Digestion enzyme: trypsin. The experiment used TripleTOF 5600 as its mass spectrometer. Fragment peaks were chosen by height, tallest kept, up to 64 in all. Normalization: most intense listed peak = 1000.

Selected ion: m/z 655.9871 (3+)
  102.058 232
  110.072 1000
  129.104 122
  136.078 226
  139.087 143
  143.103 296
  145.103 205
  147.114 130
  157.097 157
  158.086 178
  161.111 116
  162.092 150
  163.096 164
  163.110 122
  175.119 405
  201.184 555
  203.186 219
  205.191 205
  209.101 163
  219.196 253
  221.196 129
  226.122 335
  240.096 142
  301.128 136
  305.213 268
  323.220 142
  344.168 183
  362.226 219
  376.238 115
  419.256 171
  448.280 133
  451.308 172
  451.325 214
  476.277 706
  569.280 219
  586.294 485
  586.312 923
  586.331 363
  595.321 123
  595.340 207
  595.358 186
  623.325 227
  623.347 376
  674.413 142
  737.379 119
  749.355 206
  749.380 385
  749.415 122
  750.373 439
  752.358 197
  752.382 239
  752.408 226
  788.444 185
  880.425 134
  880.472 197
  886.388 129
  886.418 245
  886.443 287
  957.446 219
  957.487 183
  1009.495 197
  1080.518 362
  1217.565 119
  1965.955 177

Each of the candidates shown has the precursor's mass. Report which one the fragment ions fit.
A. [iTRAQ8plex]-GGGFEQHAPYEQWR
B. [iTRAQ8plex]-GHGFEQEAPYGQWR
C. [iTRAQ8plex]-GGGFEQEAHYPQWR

Pick C, [iTRAQ8plex]-GGGFEQEAHYPQWR.

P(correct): 99%
Interpreted peaks: H immonium 110.072 | Y immonium 136.078 | y1 175.119 | tag ion 305.213 | y2-NH3 344.168 | b2 419.256 | a3 448.280 | b3 476.277 | y4-NH3 569.280 | y4 586.312 | b4 623.347 | y5 749.380 | b5 752.382 | y6 886.443 | y7 957.487 | b7 1009.495 | b8 1080.518 | b9 1217.565 | p 1965.955